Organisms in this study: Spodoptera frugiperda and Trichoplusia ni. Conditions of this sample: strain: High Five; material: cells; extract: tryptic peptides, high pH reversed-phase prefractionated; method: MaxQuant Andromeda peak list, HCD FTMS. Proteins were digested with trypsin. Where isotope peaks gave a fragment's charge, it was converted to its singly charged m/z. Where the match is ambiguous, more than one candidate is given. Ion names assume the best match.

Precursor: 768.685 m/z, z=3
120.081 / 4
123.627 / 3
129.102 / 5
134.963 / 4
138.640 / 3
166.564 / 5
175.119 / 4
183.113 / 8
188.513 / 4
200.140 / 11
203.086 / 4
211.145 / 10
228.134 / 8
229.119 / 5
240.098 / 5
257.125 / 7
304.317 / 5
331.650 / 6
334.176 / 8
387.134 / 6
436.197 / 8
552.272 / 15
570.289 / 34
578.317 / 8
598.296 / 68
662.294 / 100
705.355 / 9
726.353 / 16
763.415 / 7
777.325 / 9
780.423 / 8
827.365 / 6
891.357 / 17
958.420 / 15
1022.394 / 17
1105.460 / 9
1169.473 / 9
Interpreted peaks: 175.119 y1 +R; 436.197 y3 +NM[Oxidation]; 662.294 y5 +PE; 331.650 y5++; 777.325 y6 +D; 891.357 y7 +N; 1022.394 y8 +M; 228.134 b2 +QV; 570.289 b5 +LDN; 780.423 b7 +PL; 598.296 y5-CH4SO; 827.365 y7-CH4SO; 552.272 b5-H2O; 200.140 a2; 211.145 int(PL); 229.119 int(LD); 257.125 int(QQ)
Candidates:
#1 QVLDNPLVQQM[Oxidation]MNDPENM[Oxidation]R [95%]
Modifications: oxidation on M11 and oxidation on M18
Formula: C93H154N28O34S3
Bond coverage: 9 of 18
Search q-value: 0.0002
Order taken from the database: Q1-V2, L3-N5, P6-L7, V8-M11, P15-E16, N17-M18